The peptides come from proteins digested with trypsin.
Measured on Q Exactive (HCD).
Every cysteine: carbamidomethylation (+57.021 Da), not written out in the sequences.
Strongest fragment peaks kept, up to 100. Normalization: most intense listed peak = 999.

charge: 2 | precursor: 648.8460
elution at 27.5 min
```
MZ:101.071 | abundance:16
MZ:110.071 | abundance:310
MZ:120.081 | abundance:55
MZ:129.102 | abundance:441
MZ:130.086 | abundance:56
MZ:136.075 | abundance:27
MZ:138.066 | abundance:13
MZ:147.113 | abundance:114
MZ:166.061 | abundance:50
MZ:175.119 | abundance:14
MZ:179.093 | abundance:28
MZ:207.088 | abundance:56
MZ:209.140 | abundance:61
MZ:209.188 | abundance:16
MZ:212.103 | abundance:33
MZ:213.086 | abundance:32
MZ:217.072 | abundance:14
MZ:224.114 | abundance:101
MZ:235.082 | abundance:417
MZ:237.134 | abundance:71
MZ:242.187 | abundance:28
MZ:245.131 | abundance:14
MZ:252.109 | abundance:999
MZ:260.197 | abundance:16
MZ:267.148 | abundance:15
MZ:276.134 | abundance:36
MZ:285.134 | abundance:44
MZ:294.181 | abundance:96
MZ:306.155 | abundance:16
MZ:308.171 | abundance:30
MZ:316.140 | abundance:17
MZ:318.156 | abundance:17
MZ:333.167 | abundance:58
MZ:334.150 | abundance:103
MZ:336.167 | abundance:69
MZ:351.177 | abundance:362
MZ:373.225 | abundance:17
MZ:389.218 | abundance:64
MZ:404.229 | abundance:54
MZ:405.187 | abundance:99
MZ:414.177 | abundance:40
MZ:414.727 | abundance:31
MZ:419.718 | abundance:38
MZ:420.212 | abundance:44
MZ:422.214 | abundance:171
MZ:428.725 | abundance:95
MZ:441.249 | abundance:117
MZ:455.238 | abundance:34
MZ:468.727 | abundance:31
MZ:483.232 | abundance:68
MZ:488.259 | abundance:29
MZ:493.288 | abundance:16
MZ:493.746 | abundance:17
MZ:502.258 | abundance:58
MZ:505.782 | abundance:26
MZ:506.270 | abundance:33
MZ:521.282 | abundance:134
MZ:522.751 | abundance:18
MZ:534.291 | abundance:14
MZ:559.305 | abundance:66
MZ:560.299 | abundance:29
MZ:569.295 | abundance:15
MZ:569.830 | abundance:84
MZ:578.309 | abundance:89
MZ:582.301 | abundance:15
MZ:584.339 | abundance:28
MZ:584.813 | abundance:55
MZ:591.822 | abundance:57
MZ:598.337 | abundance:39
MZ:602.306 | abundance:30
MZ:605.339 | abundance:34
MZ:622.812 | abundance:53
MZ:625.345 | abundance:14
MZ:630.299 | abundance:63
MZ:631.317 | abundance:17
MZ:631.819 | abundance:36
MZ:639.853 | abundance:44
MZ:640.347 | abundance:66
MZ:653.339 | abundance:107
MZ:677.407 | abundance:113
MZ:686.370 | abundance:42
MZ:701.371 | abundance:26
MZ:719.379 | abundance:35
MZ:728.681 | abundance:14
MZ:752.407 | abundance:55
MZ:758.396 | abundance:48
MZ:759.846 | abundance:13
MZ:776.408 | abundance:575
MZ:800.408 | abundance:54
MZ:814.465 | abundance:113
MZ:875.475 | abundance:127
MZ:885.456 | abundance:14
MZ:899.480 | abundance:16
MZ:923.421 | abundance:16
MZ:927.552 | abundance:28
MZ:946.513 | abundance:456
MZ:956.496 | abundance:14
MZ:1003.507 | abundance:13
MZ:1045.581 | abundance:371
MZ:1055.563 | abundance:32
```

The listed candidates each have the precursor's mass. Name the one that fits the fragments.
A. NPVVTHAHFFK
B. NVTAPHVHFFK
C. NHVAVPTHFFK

Choose C, NHVAVPTHFFK. How many b and y ions match? 10 for A, 9 for B and 17 for C.

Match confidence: near certain
Interpreted peaks:
- imm. H, 110.071
- imm. F, 120.081
- y1-H2O, 129.102
- y1-NH3, 130.086
- y1, 147.113
- internal HV-CO, 209.140
- a2, 224.114
- b2-NH3, 235.082
- internal HV, 237.134
- b2, 252.109
- internal HF, 285.134
- y2, 294.181
- internal HVA, 308.171
- internal PTH-H2O, 318.156
- b3-H2O, 333.167
- b3-NH3, 334.150
- internal PTH, 336.167
- b3, 351.177
- b4-NH3, 405.187
- b8-H2O(2+), 419.718
- b8-NH3(2+), 420.212
- b4, 422.214
- b8(2+), 428.725
- y3, 441.249
- internal PTHF, 483.232
- a5, 493.288
- b9-NH3(2+), 493.746
- b9(2+), 502.258
- b5, 521.282
- y4-H2O, 560.299
- y4, 578.309
- y10(2+), 591.822
- internal PTHFF, 630.299
- b7-H2O, 701.371
- b7, 719.379
- y6-H2O, 758.396
- y6, 776.408
- y7, 875.475
- y8, 946.513
- b9, 1003.507
- y9, 1045.581